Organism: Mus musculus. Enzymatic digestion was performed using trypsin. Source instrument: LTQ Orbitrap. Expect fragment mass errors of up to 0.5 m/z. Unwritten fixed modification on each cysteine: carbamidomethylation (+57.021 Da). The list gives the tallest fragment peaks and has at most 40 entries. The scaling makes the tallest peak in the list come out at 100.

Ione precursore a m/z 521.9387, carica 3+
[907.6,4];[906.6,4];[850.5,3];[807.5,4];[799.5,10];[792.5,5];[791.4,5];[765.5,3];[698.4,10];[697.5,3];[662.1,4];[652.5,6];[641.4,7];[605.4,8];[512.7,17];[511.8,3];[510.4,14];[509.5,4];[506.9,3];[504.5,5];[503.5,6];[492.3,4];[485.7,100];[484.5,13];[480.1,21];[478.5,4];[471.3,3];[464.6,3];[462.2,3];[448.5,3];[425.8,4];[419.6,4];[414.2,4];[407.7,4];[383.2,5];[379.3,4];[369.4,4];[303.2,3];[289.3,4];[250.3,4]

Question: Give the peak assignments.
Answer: 414.2 -> y3 +CTK(+6.02), 641.4 -> y5 +NL, 698.4 -> y6 +G, 799.5 -> y7 +T, 480.1 -> y8^2+ +C, 662.1 -> y11^2+ +HIL, 484.5 -> y12^3+ +Q, 379.3 -> b3 +IQH, 492.3 -> b4 +I, 605.4 -> b5 +L, 303.2 -> b5^2+, 765.5 -> b6 +C, 510.4 -> b9-H2O^2+ or y4-NH3

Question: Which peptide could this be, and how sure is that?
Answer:
- IQHILCTGNLCTK(+6.02) [0.99]